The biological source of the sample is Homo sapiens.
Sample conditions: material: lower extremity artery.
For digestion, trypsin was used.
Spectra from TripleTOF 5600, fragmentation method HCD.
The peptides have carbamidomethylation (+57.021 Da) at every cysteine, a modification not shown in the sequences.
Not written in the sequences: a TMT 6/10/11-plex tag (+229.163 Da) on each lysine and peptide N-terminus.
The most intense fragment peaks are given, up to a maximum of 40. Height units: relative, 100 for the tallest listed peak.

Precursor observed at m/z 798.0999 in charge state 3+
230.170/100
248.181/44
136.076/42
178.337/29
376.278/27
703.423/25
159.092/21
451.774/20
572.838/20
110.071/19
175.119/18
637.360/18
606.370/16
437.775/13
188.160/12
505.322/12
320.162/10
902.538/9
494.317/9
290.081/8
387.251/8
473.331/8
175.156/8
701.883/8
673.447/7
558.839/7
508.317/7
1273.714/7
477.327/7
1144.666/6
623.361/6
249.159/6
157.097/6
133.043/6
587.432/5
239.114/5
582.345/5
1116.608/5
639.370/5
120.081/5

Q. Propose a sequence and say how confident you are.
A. KGEELEEEWTPTEK (prob. 99%)

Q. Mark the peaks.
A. 159.092 = immonium W, 230.170 = whole tag, 376.278 = y1, 387.251 = b3++, 451.774 = b4++, 505.322 = y2, 508.317 = b5++, 572.838 = b6++, 587.432 = b1, 606.370 = y3, 637.360 = b7++, 701.883 = b8++, 703.423 = y4, 902.538 = b4, 1144.666 = b6, 1273.714 = b7

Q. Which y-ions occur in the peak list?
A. y1, y2, y3 and y4.